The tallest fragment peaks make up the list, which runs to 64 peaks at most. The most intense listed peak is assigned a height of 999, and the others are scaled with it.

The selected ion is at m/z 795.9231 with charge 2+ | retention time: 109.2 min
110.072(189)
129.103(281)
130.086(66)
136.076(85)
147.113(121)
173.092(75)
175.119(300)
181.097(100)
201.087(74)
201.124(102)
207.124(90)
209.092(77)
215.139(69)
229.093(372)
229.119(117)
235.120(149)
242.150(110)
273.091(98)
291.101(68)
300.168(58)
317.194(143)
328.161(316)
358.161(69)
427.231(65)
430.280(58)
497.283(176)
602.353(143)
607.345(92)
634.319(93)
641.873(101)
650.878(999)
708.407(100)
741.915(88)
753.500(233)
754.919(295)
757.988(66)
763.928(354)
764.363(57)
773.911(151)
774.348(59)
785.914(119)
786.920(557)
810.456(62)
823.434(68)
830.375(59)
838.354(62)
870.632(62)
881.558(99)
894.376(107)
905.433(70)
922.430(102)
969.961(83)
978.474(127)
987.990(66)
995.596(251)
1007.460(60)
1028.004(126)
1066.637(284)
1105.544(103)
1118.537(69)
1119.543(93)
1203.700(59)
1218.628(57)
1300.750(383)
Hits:
1. (ac)-TM(ox)PHANQPILIAAR (prob. 0.75)
Peaks accounted for:
650.878	y12++
786.920	precursor-H2O++
1300.750	y12
763.928	precursor-CH4SO++
175.119	y1
1066.637	y10
995.596	y9
753.500	y7
110.072	immonium H
235.120	internal-PH
317.194	y3
602.353	y11++
881.558	y8
273.091	b2-H2O
207.124	internal-PH-CO
291.101	b2
838.354	b7
1203.700	y11
430.280	y4
300.168	y3-NH3

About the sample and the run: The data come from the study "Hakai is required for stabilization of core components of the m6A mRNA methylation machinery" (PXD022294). Species of origin: Drosophila melanogaster. Protease: trypsin. The instrument in this experiment was Q Exactive Plus; ions were fragmented by HCD.